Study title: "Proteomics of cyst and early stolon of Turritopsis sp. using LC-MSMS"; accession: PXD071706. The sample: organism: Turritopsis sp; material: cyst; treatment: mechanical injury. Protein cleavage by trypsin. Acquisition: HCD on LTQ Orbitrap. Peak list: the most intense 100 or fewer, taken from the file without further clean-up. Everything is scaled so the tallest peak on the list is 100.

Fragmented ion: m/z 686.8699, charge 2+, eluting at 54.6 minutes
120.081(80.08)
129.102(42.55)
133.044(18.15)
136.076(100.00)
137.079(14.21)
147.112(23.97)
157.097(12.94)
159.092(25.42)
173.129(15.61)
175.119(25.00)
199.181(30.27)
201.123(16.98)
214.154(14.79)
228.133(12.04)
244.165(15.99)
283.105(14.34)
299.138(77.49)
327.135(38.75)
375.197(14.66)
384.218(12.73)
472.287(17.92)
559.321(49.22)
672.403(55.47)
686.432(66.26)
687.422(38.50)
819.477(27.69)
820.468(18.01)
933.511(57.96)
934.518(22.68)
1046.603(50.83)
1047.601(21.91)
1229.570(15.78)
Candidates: {"YYLNFISPISR": 0.99}
Mass error: +4.8 ppm
Explained intensity: 65%
Bonds covered: 7 of 10
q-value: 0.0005
Measured neutral mass: 1371.725 Da
Ion assignments: 175.119 y1 +R, 472.287 y4 +PIS, 559.321 y5 +S, 672.403 y6 +I, 819.477 y7 +F, 933.511 y8 +N, 1046.603 y9 +L, 327.135 b2 +YY, 299.138 a2, 173.129 internal IS-28, 201.123 internal IS, 228.133 internal LN, 120.081 Imm-F, 136.076 Imm-Y, 137.079 Imm-Y isotope, 934.518 y8 isotope, 1047.601 y9 isotope